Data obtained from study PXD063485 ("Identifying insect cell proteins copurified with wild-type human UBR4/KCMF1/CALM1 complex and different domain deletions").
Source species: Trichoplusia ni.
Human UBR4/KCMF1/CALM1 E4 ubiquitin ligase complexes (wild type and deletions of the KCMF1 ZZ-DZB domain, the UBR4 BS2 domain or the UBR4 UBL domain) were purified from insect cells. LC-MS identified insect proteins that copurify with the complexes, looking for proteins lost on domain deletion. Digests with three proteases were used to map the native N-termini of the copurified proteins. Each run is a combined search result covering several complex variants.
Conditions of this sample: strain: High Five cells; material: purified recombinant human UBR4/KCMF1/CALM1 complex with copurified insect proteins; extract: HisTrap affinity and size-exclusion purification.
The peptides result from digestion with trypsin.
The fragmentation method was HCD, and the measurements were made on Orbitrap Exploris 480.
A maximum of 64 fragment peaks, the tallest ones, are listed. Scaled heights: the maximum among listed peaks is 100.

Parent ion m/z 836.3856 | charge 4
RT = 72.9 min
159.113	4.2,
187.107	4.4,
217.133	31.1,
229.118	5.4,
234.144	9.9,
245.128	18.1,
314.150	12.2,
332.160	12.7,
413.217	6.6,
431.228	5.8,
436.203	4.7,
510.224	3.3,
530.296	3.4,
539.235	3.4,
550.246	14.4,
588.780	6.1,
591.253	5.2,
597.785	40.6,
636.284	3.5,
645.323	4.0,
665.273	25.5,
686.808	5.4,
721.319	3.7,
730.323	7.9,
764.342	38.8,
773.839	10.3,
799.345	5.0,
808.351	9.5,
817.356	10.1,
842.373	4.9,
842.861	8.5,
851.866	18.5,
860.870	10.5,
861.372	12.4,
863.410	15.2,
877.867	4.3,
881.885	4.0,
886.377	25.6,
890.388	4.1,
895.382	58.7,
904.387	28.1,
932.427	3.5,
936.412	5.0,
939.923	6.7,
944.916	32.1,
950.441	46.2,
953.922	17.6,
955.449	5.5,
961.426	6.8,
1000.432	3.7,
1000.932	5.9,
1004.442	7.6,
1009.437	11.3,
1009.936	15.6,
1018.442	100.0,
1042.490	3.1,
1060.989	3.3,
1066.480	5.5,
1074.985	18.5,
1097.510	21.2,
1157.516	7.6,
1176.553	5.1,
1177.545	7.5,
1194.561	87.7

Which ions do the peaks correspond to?
234.144 = y2, 436.203 = y4, 550.246 = y5, 665.273 = y6, 764.342 = y7, 863.410 = y8, 950.441 = y9, 1097.510 = y10, 1194.561 = y11, 597.785 = y11++, 842.373 = b8, 1042.490 = b10, 1157.516 = b11, 636.284 = b12++, 686.808 = b13++, 730.323 = b14++, 773.839 = b15++, 817.356 = b16++, 860.870 = b17++, 904.387 = b18++, 953.922 = b19++, 1018.442 = b20++, 1074.985 = b21++, 932.427 = y9-H2O, 1176.553 = y11-H2O, 1177.545 = y11-NH3, 588.780 = y11-H2O++, 645.323 = y12-H2O++, 721.319 = b14-H2O++, 808.351 = b16-H2O++, 851.866 = b17-H2O++, 895.382 = b18-H2O++, 944.916 = b19-H2O++, 1009.437 = b20-H2O++, 1009.936 = b20-NH3++, 1066.480 = b21-NH3++, 159.113 = internal SV-CO, 187.107 = internal SV, 217.133 = internal PF-CO, 229.118 = internal VE, 245.128 = internal PF, 314.150 = internal PFS-H2O, 332.160 = internal PFS, 431.228 = internal PFSV, 530.296 = internal PFSVV, 861.372 = b17++ isotope

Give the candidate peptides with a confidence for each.
TSEGSSHRISDNTSSSSSVEIPFSVVDNSDSK (0.99)

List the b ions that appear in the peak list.
b8, b10, b11, b12, b13, b14, b15, b16, b17, b18, b19, b20 and b21.

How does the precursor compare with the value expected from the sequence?
The calculated value is m/z 836.3856, and the resulting error is 0.0 ppm.

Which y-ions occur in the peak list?
y2, y4, y5, y6, y7, y8, y9, y10 and y11.